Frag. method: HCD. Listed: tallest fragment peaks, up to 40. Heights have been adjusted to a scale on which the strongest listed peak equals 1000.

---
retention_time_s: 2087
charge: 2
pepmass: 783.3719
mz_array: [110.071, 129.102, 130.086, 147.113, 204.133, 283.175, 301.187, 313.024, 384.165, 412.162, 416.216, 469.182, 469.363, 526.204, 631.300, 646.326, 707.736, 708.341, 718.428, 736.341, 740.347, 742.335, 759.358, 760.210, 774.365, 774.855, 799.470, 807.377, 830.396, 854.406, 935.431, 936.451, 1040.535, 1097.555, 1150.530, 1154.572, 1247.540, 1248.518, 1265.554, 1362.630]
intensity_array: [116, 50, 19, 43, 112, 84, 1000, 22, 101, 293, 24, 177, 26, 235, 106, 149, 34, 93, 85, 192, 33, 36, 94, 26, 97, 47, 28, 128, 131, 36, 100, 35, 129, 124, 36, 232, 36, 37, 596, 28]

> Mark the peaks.
ion	m/z
y1	147.113
y2	204.133
y3	301.187
y4	416.216
y6	631.300
y7	759.358
y8	830.396
y10	1040.535
y11	1097.555
y12	1154.572
y13^2	646.326
b3	412.162
b4	469.182
b5	526.204
b7	736.341
b8	807.377
b9	935.431
b11	1150.530
b12	1265.554
y1-H2O	129.102
y1-NH3	130.086
y3-H2O	283.175
y7-NH3	742.335
b12-H2O	1247.540
b12-NH3	1248.518
a3	384.165
a7	708.341
p-H2O^2	774.365
p-NH3^2	774.855
immonium H	110.071

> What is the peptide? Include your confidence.
1. (pyro)-QYHGGPLAQTNDPGK [99%]